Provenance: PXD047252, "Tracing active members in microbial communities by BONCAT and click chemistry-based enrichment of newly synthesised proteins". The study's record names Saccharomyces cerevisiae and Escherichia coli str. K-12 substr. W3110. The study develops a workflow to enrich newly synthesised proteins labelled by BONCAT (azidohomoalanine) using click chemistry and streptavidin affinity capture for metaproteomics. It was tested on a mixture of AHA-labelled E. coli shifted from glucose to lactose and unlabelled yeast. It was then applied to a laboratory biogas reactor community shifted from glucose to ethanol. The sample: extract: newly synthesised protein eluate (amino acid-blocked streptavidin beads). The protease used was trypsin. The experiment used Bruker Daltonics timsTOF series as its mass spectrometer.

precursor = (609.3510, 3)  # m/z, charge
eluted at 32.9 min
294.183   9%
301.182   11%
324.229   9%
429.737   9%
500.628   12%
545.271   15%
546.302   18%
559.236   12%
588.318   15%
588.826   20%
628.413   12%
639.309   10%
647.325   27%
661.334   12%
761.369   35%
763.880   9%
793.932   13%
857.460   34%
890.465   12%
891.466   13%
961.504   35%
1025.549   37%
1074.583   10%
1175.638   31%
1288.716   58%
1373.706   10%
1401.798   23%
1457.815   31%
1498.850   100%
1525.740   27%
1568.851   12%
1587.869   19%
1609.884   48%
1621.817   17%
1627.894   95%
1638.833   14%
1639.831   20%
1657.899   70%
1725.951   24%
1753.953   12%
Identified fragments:
546.302 y5
661.334 y6 +D
890.465 y8 +KT
961.504 y9 +A
1074.583 y10 +L
1175.638 y11 +T
588.318 y11(2+)
1288.716 y12 +I
1401.798 y13 +L
1498.850 y14 +P
1627.894 y15 +E
1609.884 y15-H2O
324.229 internal PLI
891.466 y8 isotope
Candidate peptides: {"VVEPLITLAKTDSVANR": "99%"}
Modified residues: none; Calculated mass: 1825.0309 Da; Precursor error: +0.1 ppm; Share of listed intensity explained: 48%; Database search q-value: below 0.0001; From protein: Large ribosomal subunit protein bL17 (rplQ, P0AG46); Protein's organism: Escherichia coli; Order not fixed by the main ion series: K10-T11, S13-R17